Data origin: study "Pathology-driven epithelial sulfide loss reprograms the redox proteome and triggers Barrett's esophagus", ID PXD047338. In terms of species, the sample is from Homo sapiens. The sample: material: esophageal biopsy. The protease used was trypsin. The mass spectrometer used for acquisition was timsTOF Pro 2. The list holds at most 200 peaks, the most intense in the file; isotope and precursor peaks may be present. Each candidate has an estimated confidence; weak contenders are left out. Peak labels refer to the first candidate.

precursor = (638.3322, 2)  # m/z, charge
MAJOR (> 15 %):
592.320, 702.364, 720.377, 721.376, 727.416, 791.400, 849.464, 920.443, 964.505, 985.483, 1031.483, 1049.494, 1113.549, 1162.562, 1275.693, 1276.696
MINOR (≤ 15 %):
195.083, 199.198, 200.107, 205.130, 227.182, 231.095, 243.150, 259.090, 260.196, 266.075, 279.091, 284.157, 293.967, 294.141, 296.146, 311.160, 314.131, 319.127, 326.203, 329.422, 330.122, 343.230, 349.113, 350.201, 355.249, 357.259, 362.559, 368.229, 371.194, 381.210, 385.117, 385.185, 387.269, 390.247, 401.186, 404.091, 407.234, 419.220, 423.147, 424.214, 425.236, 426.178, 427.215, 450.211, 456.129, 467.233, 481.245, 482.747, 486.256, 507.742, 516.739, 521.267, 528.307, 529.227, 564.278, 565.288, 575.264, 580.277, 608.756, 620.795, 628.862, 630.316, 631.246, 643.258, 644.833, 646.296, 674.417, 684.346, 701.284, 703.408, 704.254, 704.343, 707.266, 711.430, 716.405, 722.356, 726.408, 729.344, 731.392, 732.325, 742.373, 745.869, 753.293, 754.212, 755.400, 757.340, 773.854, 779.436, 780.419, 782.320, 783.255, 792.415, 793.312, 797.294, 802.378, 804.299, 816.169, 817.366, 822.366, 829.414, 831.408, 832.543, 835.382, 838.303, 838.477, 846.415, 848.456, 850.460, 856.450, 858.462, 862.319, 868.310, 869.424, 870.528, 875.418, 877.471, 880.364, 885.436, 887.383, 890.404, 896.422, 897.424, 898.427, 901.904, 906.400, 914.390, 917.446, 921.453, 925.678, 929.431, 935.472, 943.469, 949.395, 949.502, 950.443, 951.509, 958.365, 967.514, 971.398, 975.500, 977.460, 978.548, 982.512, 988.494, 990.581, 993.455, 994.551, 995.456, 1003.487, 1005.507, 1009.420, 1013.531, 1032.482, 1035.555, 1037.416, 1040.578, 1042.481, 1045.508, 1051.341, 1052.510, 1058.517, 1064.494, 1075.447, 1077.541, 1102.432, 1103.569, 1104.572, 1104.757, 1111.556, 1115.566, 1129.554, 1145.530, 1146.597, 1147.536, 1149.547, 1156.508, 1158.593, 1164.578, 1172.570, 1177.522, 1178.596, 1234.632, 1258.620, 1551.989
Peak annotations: 294.141 [y2] | 407.234 [y3] | 521.267 [y4] | 592.320 [y5] | 720.377 [y6] | 791.400 [y7] | 920.443 [y8] | 1049.494 [y9] | 1162.562 [y10] | 684.346 [b6] | 755.400 [b7] | 869.424 [b8] | 982.512 [b9] | 1129.554 [b10] | 343.230 [y3-CH4SO] | 528.307 [y5-CH4SO] | 856.450 [y8-CH4SO] | 985.483 [y9-CH4SO] | 1031.483 [y9-H2O] | 516.739 [y9-NH3²⁺] | 1145.530 [y10-NH3] | 964.505 [b9-H2O] | 1111.556 [b10-H2O] | 921.453 [y8 iso1] | 1032.482 [y9-H2O iso1]
Putative peptide: LLEEAQANIM(+15.99)K (99%)
PTMs: oxidation on M10 | Molecular formula: C54H94N14O19S | Calculated monoisotopic mass: 1274.6540 Da | Cleavages seen: 10 of 10 | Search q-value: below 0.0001 | Source protein: Sickle tail protein homolog (KIAA1217, Q5T5P2) | Location: 990-1000 | Species: Homo sapiens | Measured neutral mass: 1274.650 Da | Residues whose order the peaks leave open: none